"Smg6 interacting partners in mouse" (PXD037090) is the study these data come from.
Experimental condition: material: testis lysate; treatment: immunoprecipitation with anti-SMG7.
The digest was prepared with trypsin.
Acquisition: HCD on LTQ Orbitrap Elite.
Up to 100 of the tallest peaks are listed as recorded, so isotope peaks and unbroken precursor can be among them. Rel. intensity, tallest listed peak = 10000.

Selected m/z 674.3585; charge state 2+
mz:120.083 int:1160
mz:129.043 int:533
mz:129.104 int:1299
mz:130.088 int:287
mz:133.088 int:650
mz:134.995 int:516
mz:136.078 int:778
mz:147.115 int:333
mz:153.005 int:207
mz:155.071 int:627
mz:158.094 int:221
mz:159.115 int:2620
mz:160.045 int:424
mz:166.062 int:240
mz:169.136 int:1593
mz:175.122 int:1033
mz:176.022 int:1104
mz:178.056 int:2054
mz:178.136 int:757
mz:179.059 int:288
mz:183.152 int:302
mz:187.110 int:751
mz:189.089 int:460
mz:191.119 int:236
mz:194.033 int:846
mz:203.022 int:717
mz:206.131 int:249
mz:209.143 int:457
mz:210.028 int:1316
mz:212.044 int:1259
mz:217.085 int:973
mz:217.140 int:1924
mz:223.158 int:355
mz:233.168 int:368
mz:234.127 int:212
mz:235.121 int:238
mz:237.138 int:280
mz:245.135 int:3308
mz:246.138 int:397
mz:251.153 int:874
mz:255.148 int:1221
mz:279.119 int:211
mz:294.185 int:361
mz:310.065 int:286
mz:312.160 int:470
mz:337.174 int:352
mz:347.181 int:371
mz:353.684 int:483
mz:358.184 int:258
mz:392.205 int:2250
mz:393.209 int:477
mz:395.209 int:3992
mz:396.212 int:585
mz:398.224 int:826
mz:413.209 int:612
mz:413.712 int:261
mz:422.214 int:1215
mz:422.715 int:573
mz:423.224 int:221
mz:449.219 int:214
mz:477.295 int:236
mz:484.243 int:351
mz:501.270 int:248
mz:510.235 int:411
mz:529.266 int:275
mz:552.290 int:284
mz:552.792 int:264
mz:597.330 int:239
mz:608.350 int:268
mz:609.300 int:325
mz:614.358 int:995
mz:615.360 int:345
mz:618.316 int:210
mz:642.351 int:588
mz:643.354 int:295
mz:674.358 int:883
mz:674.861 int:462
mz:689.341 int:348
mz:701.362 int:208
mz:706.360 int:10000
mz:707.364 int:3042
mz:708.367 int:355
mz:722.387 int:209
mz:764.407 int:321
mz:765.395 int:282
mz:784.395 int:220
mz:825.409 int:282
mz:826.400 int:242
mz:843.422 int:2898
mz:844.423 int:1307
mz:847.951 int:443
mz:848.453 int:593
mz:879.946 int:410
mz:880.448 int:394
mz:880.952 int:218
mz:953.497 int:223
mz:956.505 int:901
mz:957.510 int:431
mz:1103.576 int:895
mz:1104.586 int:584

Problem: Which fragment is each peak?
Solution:
y1	175.122
y3	395.209
y4	510.235
y6	706.360
y6++	353.684
y7	843.422
y7++	422.214
y8	956.505
y9	1103.576
y9++	552.290
b2	245.135
b3	392.205
b5	642.351
b8	953.497
y1-NH3	158.094
y7-H2O	825.409
y7-NH3	826.400
y7-H2O++	413.209
a2	217.140
a5	614.358
p++	674.358
internal LH-CO	223.158
internal HP	235.121
internal LH	251.153
internal MF	279.119
internal PVD	312.160
internal FLH	398.224
internal HPVD	449.219
internal MFLH	529.266
F immonium	120.083
Y immonium	136.078
b2 isotope	246.138
b3 isotope	393.209
y3 isotope	396.212
y7-H2O++ isotope	413.712
y7++ isotope	422.715
y9++ isotope	552.792
a5 isotope	615.360
b5 isotope	643.354
p++ isotope	674.861
y6 isotope	707.364
y6 2nd isotope	708.367
y7 isotope	844.423
y8 isotope	957.510
y9 isotope	1104.586

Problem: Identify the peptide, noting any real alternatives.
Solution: LMFLHPVDYGR, fairly high, 90%